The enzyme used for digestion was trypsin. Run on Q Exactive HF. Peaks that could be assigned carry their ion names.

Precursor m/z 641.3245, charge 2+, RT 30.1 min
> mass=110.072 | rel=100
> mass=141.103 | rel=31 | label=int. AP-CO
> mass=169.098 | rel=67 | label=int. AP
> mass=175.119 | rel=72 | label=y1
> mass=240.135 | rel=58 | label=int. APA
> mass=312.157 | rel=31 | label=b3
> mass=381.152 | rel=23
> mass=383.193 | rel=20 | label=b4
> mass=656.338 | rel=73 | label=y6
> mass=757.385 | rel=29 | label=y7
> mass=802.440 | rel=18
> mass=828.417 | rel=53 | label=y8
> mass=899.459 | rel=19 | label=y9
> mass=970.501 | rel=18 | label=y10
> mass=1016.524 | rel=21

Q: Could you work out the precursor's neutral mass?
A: 1280.634 Da. Working: subtract the proton mass 1.00728 from the m/z, then multiply by 2.

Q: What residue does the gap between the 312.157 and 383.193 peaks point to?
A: It works out to 71.036, which fits alanine (A) (residue mass 71.037).

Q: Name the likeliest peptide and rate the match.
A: {"(+42.01)-TAPAAATPTPADR": "99%"}

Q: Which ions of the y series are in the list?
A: y1, y6, y7, y8, y9 and y10.

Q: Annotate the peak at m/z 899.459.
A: Peak at m/z 899.459, assigned y9: the last 9 residues (AATPTPADR), charge 1+.

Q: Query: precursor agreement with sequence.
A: theoretical_mz=641.3253; error=-1.3 ppm.